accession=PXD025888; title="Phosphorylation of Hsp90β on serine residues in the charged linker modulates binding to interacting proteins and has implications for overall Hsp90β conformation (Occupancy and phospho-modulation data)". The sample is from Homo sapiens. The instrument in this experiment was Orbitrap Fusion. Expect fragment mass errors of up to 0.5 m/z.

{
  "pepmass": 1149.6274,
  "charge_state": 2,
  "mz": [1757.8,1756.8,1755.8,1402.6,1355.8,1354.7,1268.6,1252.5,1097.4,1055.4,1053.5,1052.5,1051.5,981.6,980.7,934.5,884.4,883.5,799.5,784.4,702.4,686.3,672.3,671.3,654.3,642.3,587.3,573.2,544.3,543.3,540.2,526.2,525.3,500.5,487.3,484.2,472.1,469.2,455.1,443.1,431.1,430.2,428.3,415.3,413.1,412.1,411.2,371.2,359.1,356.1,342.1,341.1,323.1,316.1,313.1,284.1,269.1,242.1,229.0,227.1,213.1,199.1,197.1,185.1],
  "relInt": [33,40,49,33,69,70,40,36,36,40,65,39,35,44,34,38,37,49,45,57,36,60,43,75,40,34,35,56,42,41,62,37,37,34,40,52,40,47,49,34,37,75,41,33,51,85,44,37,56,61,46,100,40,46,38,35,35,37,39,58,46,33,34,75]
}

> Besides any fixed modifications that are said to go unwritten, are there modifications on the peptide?
Yes, the peptide has a heavy SILAC label on K22.

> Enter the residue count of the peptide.
22 residues in total.

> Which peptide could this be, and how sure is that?
ETQAINSSLSTLGLVIMALSNK[+8.0142]
Estimated confidence: firm
Alternative assignments: nothing close

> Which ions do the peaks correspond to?
269.1  y2+
356.1  y3+
469.2  y4+
540.2  y5+
671.3  y6+
784.4  y7+
883.5  y8+
1053.5  y10+
1354.7  y13+
359.1  b3+
430.2  b4+
543.3  b5+
213.1  b2-H2O+
341.1  b3-H2O+
412.1  b4-H2O+
526.2  b5-NH3+
672.3  y6+ M+1
1355.8  y13+ M+1

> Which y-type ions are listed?
y2, y3, y4, y5, y6, y7, y8, y10 and y13.